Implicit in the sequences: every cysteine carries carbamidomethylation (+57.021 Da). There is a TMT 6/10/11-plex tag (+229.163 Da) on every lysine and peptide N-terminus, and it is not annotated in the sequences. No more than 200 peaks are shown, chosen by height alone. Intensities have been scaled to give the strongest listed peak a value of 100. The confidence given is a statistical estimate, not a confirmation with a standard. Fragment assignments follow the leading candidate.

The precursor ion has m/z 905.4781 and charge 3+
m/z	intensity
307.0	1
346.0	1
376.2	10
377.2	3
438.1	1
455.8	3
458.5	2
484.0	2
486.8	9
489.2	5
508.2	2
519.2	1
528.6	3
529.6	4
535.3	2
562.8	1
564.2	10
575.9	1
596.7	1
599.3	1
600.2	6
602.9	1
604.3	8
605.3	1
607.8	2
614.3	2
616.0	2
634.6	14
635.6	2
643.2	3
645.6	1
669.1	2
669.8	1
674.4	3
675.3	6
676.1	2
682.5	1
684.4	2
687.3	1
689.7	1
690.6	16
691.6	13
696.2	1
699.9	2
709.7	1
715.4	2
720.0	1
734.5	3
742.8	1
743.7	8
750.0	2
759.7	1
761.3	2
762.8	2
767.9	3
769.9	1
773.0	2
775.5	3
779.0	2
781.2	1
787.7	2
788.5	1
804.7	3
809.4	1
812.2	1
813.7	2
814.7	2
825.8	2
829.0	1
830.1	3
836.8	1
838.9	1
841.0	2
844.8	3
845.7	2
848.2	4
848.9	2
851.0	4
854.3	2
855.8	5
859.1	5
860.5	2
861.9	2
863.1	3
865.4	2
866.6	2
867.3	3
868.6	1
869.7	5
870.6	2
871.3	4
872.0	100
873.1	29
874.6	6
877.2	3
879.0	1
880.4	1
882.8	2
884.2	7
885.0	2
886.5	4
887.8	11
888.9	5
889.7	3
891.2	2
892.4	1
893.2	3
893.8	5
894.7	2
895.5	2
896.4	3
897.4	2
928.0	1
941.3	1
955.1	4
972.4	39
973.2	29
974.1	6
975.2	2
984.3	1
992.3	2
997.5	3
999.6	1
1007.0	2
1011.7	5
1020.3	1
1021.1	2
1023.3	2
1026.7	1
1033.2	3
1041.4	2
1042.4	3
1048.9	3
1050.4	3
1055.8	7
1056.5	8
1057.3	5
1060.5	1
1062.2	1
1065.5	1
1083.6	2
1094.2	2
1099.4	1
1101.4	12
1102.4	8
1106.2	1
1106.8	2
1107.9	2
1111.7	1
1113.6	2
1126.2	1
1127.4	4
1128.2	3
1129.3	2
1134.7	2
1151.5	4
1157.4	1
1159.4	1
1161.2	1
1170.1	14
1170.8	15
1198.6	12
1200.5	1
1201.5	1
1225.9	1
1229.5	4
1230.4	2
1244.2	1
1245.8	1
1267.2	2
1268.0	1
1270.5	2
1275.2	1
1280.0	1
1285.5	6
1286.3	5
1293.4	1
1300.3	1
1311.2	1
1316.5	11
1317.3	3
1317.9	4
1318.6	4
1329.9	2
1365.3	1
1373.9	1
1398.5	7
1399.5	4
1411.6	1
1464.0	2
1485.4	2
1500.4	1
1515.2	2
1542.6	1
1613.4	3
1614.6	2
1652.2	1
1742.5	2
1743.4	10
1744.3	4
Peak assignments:
- b15++, 872.0
- y7, 972.4
- y7 iso1, 973.2
- b12-H2O++, 690.6
- b11-H2O++ or b11-NH3++, 634.6
- b21++, 1170.1
- y8, 1101.4
- b10, 1198.6
- y10, 1316.5
- y1, 376.2
- b9++, 564.2
- y7++, 486.8
- y8 iso1, 1102.4
- y3, 604.3
- b8, 1056.5
- b12, 1398.5
- y4, 675.3
- b11, 1285.5
- b8 iso1, 1057.3
- b11 iso1, 1286.3
- y16++, 893.8
- y2, 489.2
- y9, 1229.5
- b9, 1127.4
- b12 iso1, 1399.5
- b9 iso1, 1128.2
- y1 iso1, 377.2
- b11++, 643.2
- b20++, 1113.6
- y11++, 715.4
- y4 iso1, 676.1
- y9 iso1, 1230.4
- y3 iso1, 605.3
Candidates: {"VEDPEEGAAASISQEPSLADIK": "99%"}
PTMs: only the fixed ones
Chemical formula: C111[13C]8H194N26[15N]2O43
Error: +2.2 ppm
Bond coverage: 13 of 21
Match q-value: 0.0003
Neutral mass: 2713.412 Da

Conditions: Organism of origin: Homo sapiens. The study maps proteins near the angiotensin II type 1 receptor (AT1R) after stimulation with six ligands of different bias (full agonist, partial agonist, G protein-biased and beta-arrestin-biased agonists) at 90 s, 10 min and 60 min, using APEX peroxidase proximity labeling in receptor-overexpressing cells. Biotinylated proteins were enriched and quantified by multiplexed TMT proteomics, with four independent experiments per time point. Experimental condition: material: cells (streptavidin-enriched proximity-labeled proteins); genotype: doxycycline-inducible AT1R-APEX overexpression; extract: biotin-streptavidin enrichment; method: TMT multiplexed labeling, Orbitrap. Proteins were digested with trypsin. The spectra were recorded with CID fragmentation. Low-resolution MS/MS; allow 0.5 m/z on fragment masses.